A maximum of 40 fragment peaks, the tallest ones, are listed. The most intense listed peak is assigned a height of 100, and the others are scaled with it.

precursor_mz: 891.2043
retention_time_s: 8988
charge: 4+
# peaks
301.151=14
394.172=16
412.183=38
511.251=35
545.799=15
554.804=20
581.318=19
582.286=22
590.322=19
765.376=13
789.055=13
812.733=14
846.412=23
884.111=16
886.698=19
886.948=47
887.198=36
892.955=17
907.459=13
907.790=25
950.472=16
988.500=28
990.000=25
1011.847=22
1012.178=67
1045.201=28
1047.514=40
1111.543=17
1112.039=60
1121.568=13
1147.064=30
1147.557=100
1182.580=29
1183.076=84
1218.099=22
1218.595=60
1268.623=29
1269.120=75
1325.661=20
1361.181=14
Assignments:
301.151: b3
412.183: b4-NH3
511.251: b5-NH3
582.286: b6-NH3
765.376: y20^3+
789.055: y21^3+
812.733: y22^3+
846.412: y23^3+
884.111: y24^3+
886.698: parent-H2O^4+
886.948: parent-NH3^4+
887.198: parent-NH3^4+ isotope
907.790: y25^3+
988.500: y27^3+
990.000: y17^2+
1012.178: y28^3+
1045.201: y29^3+
1047.514: y18^2+
1112.039: y19^2+
1121.568: y31^3+
1147.557: y20^2+
1183.076: y21^2+
1218.595: y22^2+
1269.120: y23^2+
1325.661: y24^2+
1361.181: y25^2+
Sequence: QATQVALEALTAAAQ[Deamidated]DNSSSDEKFRNDLLNIAR
ID confidence: 0.85
Other possibilities: none in contention
PTMs: deamidation on Q15
Formula: C149H245N45O56
Monoisotopic mass: 3560.7707 Da
Precursor mass error: +4.9 ppm
Cleavages seen: 14 of 32
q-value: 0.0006
Protein match: T-complex protein 1 subunit beta (CCT2, Q9W392)
Location: 132-164
Taxon: Drosophila melanogaster
Order taken from the database: Q1-A2, L7-E8, N17-R33

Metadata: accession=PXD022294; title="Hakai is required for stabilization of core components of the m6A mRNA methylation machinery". The biological source of the sample is Drosophila melanogaster. Recorded for this sample: strain: S2R+; material: cells; silac mix: Hakai knockdown (heavy) vs lacZ control knockdown (light), forward. The sample was digested using trypsin. The fragmentation method was HCD, and the measurements were made on Q Exactive Plus.